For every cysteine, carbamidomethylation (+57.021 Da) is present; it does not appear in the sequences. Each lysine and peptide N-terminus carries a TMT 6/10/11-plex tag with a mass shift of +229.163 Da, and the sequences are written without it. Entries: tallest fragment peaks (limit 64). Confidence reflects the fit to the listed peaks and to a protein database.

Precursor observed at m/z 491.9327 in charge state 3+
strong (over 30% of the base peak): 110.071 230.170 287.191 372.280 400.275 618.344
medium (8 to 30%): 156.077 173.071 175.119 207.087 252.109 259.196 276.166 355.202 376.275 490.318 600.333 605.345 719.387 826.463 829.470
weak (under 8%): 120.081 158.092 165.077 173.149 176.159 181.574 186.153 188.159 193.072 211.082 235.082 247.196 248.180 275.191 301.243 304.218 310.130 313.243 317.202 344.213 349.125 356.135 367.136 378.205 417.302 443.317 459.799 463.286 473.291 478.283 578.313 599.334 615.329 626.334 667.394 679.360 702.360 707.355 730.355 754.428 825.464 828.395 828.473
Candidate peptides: unknown

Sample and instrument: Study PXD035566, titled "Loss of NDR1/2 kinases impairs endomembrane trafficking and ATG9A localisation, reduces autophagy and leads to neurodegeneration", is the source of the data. The biological source of the sample is Mus musculus. Recorded for this sample: strain: C57BL/6J background; material: hippocampus; time: postnatal day 20; extract: total proteome (phospho-enrichment flow-through), high-pH reversed-phase fraction; tmt mix: 5 control and 5 Ndr1/2 double knockout hippocampi; fraction: high-pH fraction 4. Digestion enzyme: trypsin. Peptides were fragmented with HCD and the spectra were recorded on Orbitrap Eclipse.